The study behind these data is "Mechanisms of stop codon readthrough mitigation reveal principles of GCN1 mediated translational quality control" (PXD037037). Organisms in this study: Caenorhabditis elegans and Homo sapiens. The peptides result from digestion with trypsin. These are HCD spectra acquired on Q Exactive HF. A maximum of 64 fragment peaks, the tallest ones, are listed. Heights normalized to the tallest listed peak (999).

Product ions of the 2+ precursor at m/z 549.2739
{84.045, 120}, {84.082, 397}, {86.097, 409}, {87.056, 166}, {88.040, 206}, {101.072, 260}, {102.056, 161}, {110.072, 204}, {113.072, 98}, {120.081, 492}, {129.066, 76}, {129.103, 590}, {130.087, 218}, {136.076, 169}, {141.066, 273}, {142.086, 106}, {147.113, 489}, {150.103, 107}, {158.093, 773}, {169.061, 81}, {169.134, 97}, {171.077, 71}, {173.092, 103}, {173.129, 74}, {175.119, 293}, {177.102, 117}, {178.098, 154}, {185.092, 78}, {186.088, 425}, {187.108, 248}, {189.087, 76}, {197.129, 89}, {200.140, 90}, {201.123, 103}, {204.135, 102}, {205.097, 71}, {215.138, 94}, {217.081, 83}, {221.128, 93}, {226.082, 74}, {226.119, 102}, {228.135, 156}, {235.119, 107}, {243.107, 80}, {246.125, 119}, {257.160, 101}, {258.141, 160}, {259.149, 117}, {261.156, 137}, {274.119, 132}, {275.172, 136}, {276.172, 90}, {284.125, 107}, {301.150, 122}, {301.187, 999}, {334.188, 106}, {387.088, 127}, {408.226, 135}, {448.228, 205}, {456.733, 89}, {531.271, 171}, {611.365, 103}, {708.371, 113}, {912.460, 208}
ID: NAGFNK[Carboxymethyl]FNK (moderate, 75%)
Assigned peaks: imm. K-NH3 = 84.082; a1 = 87.056; imm. F = 120.081; y1-H2O = 129.103; y1-NH3 = 130.087; y1 = 147.113; a2 = 158.093; b2-NH3 = 169.061; b2 = 186.088; b3-NH3 = 226.082; b3 = 243.107; y2 = 261.156; y3 = 408.226; y7^2+ = 456.733; y5 = 708.371; y7 = 912.460